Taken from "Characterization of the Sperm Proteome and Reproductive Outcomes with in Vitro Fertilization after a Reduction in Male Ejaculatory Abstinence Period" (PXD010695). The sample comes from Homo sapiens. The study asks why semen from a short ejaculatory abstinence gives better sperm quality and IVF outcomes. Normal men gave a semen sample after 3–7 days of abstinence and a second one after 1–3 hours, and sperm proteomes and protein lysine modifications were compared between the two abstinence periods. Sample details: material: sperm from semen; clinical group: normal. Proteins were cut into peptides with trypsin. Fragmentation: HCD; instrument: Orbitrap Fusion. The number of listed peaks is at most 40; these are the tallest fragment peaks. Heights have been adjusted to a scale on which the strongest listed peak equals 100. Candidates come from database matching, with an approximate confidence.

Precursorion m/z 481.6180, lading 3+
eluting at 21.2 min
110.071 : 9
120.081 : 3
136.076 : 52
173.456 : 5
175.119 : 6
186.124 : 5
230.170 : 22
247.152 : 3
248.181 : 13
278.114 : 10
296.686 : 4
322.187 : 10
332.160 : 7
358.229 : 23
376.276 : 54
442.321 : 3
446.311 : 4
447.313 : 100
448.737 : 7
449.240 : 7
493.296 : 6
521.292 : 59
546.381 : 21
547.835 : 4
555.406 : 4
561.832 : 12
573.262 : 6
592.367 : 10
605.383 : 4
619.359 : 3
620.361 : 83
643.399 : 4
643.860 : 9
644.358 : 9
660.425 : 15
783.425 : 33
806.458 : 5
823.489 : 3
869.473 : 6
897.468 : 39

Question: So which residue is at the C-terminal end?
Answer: K = lysine.

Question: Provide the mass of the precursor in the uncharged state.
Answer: 1441.832 Da [(m/z − 1.00728) × 3].

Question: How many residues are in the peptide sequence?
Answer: 8 residues in total.

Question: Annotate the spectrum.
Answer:
m/z 376.276: y1
m/z 447.313: y2
m/z 546.381: y3
m/z 660.425: y4
m/z 823.489: y5
m/z 358.229: b1
m/z 521.292: b2
m/z 620.361: b3
m/z 783.425: b4
m/z 897.468: b5
m/z 643.399: y4-17
m/z 806.458: y5-17
m/z 493.296: a2
m/z 592.367: a3
m/z 869.473: a5
m/z 278.114: int. YN
m/z 136.076: imm. Y
m/z 230.170: cleaved tag

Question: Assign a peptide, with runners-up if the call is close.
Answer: (+229.16)-QYVYNVAK(+229.16)
P(correct): 0.99

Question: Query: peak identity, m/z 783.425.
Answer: Assignment for m/z 783.425: b4, i.e. the first 4 residues (QYVY), charge 1+.

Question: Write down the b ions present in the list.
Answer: b1, b2, b3, b4 and b5.

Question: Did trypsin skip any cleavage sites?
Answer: Missed sites: 0.